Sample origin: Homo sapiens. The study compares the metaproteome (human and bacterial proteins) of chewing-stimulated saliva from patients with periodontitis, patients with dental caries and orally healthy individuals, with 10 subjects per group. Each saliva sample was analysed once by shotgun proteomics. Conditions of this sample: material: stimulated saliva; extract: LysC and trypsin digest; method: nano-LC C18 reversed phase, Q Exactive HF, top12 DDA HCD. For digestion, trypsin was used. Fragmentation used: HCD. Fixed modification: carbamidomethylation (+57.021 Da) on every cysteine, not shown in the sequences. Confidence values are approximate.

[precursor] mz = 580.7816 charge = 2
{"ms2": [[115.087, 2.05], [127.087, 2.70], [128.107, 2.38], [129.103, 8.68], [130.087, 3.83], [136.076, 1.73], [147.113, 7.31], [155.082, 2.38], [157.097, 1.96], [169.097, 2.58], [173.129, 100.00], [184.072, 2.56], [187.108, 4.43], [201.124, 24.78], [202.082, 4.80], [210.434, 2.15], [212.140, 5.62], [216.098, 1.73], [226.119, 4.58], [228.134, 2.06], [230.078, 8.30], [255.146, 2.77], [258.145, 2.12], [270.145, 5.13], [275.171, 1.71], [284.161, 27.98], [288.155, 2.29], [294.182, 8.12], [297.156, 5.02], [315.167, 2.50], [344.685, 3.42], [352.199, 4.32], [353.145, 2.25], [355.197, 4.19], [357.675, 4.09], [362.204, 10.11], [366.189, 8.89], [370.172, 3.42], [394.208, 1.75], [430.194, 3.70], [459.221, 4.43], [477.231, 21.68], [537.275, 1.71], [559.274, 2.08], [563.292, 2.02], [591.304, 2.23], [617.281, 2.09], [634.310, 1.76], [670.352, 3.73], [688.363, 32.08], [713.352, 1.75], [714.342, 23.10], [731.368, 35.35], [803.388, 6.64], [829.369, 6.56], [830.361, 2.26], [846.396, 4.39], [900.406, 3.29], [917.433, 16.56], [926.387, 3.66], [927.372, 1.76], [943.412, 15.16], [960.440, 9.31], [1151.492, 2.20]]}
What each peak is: y1-H2O = 129.103, y1-NH3 = 130.087, y1 = 147.113, a2 = 173.129, b2 = 201.124, internal-ND-CO = 202.082, internal-SQ = 216.098, internal-LN = 228.134, internal-ND = 230.078, internal-PR(cit) = 255.146, y2-NH3 = 258.145, y2 = 275.171, b3-H2O = 297.156, b3 = 315.167, y6-NH3^2 = 357.675, y3 = 362.204, y6^2 = 366.189, internal-DPR(cit) = 370.172, b4 = 430.194, y4-H2O = 459.221, y4 = 477.231, y6-H2O = 713.352, y6-NH3 = 714.342, y6 = 731.368, y7-NH3 = 829.369, y7 = 846.396, y8-NH3 = 943.412, y8 = 960.440
Top candidate: SLNDPR(cit)DSQK
Probability: 98%
Chemical formula: C46H77N15O20
Theoretical neutral mass: 1159.5469 Da
Error: +1.5 ppm
Share of listed intensity explained: 65%
Protein match: Desmoplakin (DSP, P15924)
Residues: 2161-2170
Organism: Homo sapiens
Neutral mass: 1159.549 Da
Order not shown by the fragments: S1-L2, P5-R6